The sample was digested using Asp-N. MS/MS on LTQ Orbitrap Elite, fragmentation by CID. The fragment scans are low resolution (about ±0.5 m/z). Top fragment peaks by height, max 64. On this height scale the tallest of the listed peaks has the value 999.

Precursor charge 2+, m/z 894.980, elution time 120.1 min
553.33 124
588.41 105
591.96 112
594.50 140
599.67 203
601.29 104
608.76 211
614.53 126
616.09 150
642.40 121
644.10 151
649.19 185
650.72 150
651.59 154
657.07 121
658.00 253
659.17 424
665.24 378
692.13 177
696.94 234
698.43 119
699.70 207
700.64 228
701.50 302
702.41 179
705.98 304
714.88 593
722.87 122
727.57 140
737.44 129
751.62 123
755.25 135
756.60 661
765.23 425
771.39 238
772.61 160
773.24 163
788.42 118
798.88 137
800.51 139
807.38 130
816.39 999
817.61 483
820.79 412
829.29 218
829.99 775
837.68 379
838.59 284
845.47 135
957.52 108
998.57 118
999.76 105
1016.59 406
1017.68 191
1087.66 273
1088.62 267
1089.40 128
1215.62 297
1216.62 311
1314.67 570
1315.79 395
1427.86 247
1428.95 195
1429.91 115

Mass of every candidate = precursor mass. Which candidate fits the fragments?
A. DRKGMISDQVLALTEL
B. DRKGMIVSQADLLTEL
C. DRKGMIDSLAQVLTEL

C fits best.

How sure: 0.99
Fragment annotation:
ion	m/z
b5	588.41
b6	701.50
y6	702.41
b14++	765.23
a7	788.42
b7	816.39
y15++	837.68
b9-H2O	998.57
b9	1016.59
b9 isotope	1017.68
b10	1087.66
y10	1088.62
b11	1215.62
b12	1314.67
b12 isotope	1315.79
b13	1427.86
b13 isotope	1428.95